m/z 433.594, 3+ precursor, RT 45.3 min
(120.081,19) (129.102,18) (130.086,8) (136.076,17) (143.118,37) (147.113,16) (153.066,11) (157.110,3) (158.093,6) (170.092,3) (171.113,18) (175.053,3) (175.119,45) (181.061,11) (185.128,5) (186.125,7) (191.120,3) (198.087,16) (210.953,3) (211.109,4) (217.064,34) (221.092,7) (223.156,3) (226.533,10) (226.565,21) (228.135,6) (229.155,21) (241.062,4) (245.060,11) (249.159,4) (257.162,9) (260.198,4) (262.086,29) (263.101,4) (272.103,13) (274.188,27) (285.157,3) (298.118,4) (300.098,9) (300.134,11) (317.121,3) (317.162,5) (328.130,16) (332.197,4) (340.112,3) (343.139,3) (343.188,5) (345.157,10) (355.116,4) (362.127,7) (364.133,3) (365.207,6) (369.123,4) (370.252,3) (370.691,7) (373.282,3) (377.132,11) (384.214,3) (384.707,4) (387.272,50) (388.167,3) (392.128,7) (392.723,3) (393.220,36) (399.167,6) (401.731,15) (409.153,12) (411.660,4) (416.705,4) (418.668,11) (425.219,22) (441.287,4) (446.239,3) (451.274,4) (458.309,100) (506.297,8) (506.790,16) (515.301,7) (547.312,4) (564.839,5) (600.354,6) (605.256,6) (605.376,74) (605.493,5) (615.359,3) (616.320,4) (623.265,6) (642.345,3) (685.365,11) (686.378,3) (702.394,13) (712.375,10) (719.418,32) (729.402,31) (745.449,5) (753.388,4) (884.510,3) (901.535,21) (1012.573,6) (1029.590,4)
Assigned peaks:
147.113	y1
260.198	y2
373.282	y3
745.449	y6
901.535	y8
451.274	y8++
1029.590	y9
515.301	y9++
564.839	y10++
600.354	y11++
171.113	b2
129.102	y1-H2O
130.086	y1-NH3
884.510	y8-NH3
1012.573	y9-NH3
506.297	y9-H2O++
506.790	y9-NH3++
143.118	a2
Putative peptide: VAVQGVEKDLIK - 90%
Mods: none; Molecular formula: C58H103N15O18; Theoretical neutral mass: 1297.7606 Da; From protein: Phosphate acyltransferase (plsX, A0ABX5QQR8); Protein positions: 312-323; Measured neutral mass: 1297.760 Da
Further peaks fit a co-eluting peptide: M(+15.99)NFALVR (2+), giving y1 175.119, b2 262.086, y2 274.188, y3 387.272, b3 409.153, y4 458.309, y5 605.376, y6 719.418

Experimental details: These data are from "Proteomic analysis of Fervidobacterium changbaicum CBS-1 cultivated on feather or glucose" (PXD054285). The biological source of the sample is Fervidobacterium changbaicum. Recorded for this sample: strain: CBS-1; genome: CP026721. The proteins had been digested by trypsin. Data were collected on Orbitrap Exploris 480.